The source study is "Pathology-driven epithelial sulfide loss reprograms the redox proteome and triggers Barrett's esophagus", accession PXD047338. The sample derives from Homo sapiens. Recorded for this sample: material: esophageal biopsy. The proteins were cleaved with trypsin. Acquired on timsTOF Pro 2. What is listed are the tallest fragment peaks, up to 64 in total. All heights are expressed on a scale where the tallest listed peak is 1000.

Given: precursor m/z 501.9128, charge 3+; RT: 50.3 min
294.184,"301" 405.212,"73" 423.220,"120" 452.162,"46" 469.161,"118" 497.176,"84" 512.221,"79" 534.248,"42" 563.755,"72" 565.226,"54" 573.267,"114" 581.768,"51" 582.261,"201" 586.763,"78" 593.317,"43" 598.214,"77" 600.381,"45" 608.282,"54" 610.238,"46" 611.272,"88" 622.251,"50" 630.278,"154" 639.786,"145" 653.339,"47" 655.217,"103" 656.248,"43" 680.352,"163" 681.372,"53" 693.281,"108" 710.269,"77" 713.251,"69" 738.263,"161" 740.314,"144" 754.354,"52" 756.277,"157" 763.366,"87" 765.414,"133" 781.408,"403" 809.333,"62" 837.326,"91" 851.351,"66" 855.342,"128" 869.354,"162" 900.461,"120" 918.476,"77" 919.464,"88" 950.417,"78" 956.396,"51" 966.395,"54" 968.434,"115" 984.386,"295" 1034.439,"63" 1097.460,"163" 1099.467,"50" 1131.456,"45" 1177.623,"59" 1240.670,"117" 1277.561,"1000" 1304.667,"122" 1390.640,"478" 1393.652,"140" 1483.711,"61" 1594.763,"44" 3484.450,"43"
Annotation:
m/z 294.184: y2 +FK
m/z 423.220: y3 +E
m/z 680.352: y6 +GTV
m/z 781.408: y7 +T
m/z 918.476: y8 +H
m/z 581.768: y10 2+ +ED
m/z 1277.561: y11 +D
m/z 1390.640: y12 +L
m/z 405.212: y3-H2O
m/z 900.461: y8-H2O
m/z 573.267: y10-NH3 2+
m/z 630.278: y11-H2O 2+
Peptide matches: {"LLDEDHTGTVEFK": "99%"}
Intensity explained: 40%
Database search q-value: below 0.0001
Source protein: Cornulin (CRNN, Q9UBG3)
Taxon: Homo sapiens
Measured neutral mass: 1502.717 Da
Order taken from the database: E4-D5, G8-V10, F12-K13